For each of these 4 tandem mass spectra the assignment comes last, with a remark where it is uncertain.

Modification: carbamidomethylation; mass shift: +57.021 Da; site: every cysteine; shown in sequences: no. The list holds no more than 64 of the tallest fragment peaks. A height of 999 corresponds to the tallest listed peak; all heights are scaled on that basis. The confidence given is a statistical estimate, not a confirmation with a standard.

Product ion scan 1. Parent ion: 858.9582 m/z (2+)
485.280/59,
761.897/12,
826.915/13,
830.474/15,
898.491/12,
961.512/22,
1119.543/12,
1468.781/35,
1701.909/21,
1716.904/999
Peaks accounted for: 485.28 (y4), 898.49 (y7 +YHL), 1468.78 (y12), 1119.54 (b9), 1716.90 (p)
Interpretation: FTIGGK(hib)EYHLPVNR
Estimated confidence: very low, 35%
Measured neutral mass: 1715.902 Da

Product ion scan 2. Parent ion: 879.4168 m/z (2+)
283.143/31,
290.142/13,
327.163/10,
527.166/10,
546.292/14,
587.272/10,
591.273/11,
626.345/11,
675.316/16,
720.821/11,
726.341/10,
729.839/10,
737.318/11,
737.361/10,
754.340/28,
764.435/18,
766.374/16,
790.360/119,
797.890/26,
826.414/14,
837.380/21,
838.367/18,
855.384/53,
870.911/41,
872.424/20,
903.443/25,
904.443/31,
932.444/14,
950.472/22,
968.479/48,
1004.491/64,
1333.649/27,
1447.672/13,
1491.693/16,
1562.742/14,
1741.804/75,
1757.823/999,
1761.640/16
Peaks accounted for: 546.29 (y4), 790.36 (y6 +DE), 903.44 (y7 +I), 1004.49 (y8 +T), 1333.65 (y10 +DK(hib)), 1447.67 (y11 +N), 797.89 (y12^2 +F), 754.34 (b5), 855.38 (b6 +T), 968.48 (b7 +I), 737.32 (b5-17), 837.38 (b6-18), 838.37 (b6-17), 950.47 (b7-18), 283.14 (a2), 870.91 (p-17^2), 1757.82 (p)
Interpretation: YFNDK(hib)TIDEELER
Estimated confidence: high, 90%
Precursor mass error: +2.0 ppm
Matched intensity: 81%
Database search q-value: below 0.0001
Measured neutral mass: 1756.819 Da
Residues the ladder does not order: D4-K5, D8-E9, E10-R13

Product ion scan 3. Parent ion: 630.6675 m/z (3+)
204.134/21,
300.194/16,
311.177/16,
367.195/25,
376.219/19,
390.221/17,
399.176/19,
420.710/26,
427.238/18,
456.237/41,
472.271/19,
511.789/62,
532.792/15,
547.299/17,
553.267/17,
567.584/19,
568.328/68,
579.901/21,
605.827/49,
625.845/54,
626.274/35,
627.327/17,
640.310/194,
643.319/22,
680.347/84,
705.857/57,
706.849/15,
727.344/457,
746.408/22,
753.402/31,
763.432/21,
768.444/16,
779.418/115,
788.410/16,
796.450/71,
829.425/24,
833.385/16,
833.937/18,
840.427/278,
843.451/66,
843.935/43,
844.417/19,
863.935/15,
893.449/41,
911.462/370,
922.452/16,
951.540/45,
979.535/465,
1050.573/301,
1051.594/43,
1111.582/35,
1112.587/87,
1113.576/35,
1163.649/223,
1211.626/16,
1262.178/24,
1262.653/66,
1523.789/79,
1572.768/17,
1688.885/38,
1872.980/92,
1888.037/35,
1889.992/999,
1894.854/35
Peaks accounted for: 204.13 (y2 +GK), 367.20 (y3 +Y), 640.31 (y5 +CL), 727.34 (y6 +S), 840.43 (y7 +L), 420.71 (y7^2), 911.46 (y8 +A), 456.24 (y8^2), 1111.58 (y9 +K(lac)), 605.83 (y10^2 +V), 746.41 (y13^2 +PAL), 843.45 (y15^2 +GH), 399.18 (b4), 680.35 (b7 +PAL), 779.42 (b8 +V), 979.54 (b9 +K(lac)), 1050.57 (b10 +A), 1163.65 (b11 +L), 625.85 (b12^2 +S), 705.86 (b13^2 +C), 1523.79 (b14 +L), 843.94 (b15^2 +Y), 893.45 (y8-18), 753.40 (b14-18^2), 863.94 (b16-17^2), 951.54 (a9), 1889.99 (p), 472.27 (int K(lac)ALS)
Interpretation: GFGHPALVK(lac)ALSCLYGK
Estimated confidence: high, 90%
Precursor mass error: -3.3 ppm
Matched intensity: 79%
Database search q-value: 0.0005
Measured neutral mass: 1888.981 Da
Residues the ladder does not order: G1-F2, G3-H4, P5-L7, G16-K17

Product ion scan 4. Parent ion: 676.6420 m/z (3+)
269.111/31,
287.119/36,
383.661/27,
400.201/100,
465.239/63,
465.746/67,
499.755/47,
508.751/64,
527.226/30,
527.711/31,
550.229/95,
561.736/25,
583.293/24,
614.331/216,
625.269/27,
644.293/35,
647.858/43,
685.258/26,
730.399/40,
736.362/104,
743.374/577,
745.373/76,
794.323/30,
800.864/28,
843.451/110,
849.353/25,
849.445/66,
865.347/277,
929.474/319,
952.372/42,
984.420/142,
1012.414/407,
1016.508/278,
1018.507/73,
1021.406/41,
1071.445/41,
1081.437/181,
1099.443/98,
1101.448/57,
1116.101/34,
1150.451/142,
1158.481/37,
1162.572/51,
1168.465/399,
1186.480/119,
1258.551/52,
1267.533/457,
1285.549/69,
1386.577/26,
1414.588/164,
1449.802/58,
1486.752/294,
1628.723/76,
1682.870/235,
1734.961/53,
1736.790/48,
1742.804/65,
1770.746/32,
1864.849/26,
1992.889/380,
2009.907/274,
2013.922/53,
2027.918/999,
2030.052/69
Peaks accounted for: 287.12 (y2 +MH), 400.20 (y3 +L), 614.33 (y4 +K(hib)), 743.37 (y5 +E), 929.47 (y7 +SV), 465.24 (y7^2), 1016.51 (y8 +S), 508.75 (y8^2), 1736.79 (y14), 1864.85 (y15 +Q), 865.35 (b7), 1012.41 (b8 +F), 1099.44 (b9 +S), 550.23 (b9^2), 1186.48 (b10 +S), 1285.55 (b11 +V), 1414.59 (b12 +E), 1628.72 (b13 +K(hib)), 499.76 (y8-18^2), 1081.44 (b9-18), 1168.47 (b10-18), 1267.53 (b11-18), 984.42 (a8), 1071.45 (a9), 1158.48 (a10), 2027.92 (p)
Interpretation: YQSHDYAFSSVEK(hib)LMH
Estimated confidence: high, 90%
Precursor mass error: -2.6 ppm
Matched intensity: 65%
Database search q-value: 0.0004
Measured neutral mass: 2026.904 Da
Termini: one end was not made by the enzyme
Residues the ladder does not order: S3-A7, M15-H16

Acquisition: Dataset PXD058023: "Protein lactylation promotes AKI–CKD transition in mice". Biological source: Mus musculus. Cleaved with trypsin. The spectra were recorded on timsTOF Pro. Fragment peaks have been charge-reduced to 1+ wherever their charge could be determined.